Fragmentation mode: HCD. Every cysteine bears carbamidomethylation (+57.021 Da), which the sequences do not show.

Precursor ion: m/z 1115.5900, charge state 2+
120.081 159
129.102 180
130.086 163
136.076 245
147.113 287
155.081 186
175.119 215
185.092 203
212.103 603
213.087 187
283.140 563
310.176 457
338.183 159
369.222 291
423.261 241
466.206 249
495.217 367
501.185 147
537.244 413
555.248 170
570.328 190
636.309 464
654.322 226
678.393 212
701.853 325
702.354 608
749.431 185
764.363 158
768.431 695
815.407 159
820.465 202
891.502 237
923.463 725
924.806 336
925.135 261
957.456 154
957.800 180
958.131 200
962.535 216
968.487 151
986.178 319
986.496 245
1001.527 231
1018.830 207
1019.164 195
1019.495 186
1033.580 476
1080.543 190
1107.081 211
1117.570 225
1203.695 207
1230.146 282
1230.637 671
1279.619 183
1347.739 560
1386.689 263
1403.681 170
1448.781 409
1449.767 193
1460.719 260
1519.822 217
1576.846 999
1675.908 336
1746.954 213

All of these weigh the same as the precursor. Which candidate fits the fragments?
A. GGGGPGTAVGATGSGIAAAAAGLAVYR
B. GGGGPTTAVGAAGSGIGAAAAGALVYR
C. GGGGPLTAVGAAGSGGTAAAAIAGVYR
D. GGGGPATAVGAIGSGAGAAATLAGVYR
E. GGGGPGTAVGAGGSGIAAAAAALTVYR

A; GGGGPGTAVGATGSGIAAAAAGLAVYR. How many b and y ions does each candidate match? 18 for A, 8 for B, 8 for C, 4 for D and 10 for E.

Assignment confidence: strong, 90%
Peak identities: 1576.846 (y18), 212.103 (internal GGP), 1347.739 (y15), 1033.580 (y11), 636.309 (b9-H2O), 537.244 (b8-H2O), 1448.781 (y16), 1675.908 (y19), 466.206 (b7-H2O), 136.076 (Y immonium), 891.502 (y9), 1001.527 (y23++), 654.322 (b9), 1519.822 (y17), 962.535 (y10), 175.119 (y1), 1746.954 (y20), 678.393 (y6), 1107.081 (precursor-NH3++), 1203.695 (y13), 820.465 (y8), 749.431 (y7), 555.248 (b8), 338.183 (y2), 764.363 (b11-H2O)